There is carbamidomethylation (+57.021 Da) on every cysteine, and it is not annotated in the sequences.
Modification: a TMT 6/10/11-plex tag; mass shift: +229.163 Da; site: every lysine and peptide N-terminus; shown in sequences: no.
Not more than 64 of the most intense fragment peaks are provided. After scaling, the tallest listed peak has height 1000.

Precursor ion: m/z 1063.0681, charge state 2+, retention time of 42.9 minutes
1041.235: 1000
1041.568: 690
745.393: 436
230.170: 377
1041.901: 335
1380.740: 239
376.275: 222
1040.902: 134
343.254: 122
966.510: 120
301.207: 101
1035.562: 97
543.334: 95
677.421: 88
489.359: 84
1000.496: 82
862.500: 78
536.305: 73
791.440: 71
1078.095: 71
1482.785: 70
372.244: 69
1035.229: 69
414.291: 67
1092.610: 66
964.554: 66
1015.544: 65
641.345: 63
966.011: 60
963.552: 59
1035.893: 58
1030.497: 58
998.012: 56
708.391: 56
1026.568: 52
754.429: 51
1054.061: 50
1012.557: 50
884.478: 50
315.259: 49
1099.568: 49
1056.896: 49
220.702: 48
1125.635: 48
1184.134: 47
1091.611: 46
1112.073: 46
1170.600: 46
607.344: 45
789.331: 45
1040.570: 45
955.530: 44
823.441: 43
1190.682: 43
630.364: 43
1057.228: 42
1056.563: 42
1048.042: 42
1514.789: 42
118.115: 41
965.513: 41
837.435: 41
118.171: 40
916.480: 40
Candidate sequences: {"IAESDPIAVYETACK": "99%"}
Mods: only the fixed ones
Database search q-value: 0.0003
Precursor neutral mass: 2124.122 Da
Cleavage: one end was not made by the enzyme
Marked peaks:
ion	m/z
cleaved tag	230.170
a1+	315.259
b1+	343.254
y1+	376.275
b2+	414.291
y2+	536.305
b3+	543.334
y3+	607.344
b4+	630.364
y4+	708.391
b5+	745.393
y5+	837.435
b7+	955.530
y6+	1000.496
b8+	1026.568
precursor-H2O++	1054.061
y7+	1099.568
b9+	1125.635
y8+	1170.600
y10+	1380.740

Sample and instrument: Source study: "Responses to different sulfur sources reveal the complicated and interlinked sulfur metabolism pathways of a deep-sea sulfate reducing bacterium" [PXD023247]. Species sampled: Oceanidesulfovibrio marinus. Sample details: run type: fraction series; strain: CS1; material: cells. Enzyme: trypsin. Fragmentation by HCD; spectra measured on Q Exactive Plus.